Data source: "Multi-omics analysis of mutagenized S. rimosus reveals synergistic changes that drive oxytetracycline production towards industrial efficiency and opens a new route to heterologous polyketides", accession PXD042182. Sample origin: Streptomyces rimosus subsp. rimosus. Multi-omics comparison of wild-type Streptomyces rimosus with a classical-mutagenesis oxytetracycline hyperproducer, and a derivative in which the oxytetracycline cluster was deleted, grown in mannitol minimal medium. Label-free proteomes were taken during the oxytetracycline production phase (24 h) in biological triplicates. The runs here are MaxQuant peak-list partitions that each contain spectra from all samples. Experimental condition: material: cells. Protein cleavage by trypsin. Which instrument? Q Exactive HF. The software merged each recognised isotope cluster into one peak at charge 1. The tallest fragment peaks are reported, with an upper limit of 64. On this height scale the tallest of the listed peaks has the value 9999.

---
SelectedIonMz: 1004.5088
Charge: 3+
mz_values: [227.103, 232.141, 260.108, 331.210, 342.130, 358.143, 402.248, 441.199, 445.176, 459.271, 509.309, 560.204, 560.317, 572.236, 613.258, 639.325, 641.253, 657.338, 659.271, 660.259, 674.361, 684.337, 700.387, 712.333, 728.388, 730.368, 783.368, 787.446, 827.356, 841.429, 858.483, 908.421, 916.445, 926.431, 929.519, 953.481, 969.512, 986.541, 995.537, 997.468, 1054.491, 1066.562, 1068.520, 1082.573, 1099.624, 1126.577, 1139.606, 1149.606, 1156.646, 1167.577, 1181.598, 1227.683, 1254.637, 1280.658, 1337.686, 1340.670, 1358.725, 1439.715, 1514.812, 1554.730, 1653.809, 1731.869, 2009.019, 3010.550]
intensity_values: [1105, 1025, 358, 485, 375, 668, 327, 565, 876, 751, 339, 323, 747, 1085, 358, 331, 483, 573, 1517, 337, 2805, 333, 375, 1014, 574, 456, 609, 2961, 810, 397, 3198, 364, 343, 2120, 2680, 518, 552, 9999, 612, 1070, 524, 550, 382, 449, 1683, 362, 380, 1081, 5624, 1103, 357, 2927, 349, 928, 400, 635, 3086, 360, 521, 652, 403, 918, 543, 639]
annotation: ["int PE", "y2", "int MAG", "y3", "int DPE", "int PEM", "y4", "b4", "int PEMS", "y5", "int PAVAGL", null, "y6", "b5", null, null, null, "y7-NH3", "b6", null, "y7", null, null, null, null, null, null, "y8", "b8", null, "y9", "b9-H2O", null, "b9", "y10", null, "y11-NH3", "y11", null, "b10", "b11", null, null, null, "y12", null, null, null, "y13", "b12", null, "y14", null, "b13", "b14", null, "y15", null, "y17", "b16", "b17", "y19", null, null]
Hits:
#1 VDPEMSPAVAGLLGC[+57.0215]GVMAGIGAAINTGAVGR - high, 99%
Elemental formula: C127H215N37O41S3; Monoisotopic mass: 3010.5038 Da; Precursor mass error: +0.2 ppm; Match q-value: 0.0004; Source protein: S-(Hydroxymethyl)mycothiol dehydrogenase (SRIMR7_27450, A0ABY3Z6Y7); Protein positions: 148-179; Taxon: Streptomyces rimosus; Precursor neutral mass: 3010.505 Da